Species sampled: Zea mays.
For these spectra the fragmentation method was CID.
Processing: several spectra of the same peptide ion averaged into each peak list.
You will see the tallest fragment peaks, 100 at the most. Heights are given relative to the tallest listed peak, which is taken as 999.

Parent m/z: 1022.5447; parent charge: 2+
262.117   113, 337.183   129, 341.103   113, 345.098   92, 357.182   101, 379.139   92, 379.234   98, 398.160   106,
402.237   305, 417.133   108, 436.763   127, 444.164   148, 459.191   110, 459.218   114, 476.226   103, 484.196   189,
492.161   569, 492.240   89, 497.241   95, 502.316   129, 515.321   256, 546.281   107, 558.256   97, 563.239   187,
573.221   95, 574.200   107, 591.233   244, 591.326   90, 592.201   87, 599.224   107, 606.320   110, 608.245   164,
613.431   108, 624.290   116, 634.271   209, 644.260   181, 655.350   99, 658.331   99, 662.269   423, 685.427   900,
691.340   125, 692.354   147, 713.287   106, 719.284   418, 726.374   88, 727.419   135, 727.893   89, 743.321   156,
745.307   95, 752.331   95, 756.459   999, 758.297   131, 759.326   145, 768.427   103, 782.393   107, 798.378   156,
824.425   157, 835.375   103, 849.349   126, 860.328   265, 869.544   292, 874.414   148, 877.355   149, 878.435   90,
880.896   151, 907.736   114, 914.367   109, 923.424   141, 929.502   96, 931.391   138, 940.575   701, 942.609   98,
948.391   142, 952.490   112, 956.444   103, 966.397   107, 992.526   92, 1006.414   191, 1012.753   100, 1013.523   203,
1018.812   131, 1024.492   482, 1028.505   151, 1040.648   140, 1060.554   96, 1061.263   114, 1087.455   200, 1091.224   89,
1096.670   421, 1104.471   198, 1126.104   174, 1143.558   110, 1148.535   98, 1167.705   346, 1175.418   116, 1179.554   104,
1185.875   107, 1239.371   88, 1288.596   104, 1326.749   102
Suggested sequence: FNDDVQGTAGVALAGLLGAVR (prob. 99%)
Intensity explained: 46%; Bonds covered: 12 of 20
Peak labels: 402.237 -> y4, 515.321 -> y5, 685.427 -> y7, 756.459 -> y8, 869.544 -> y9, 940.575 -> y10, 1096.670 -> y12, 1167.705 -> y13, 727.419 -> y16++, 262.117 -> b2, 492.161 -> b4, 591.233 -> b5, 719.284 -> b6, 877.355 -> b8, 948.391 -> b9, 1104.471 -> b11, 1288.596 -> b13, 768.427 -> y17-NH3++, 573.221 -> b5-H2O, 574.200 -> b5-NH3, 758.297 -> b7-H2O, 860.328 -> b8-NH3, 1087.455 -> b11-NH3, 563.239 -> a5, 849.349 -> a8, 1013.523 -> parent-H2O++, 345.098 -> NDD internal, 444.164 -> NDDV internal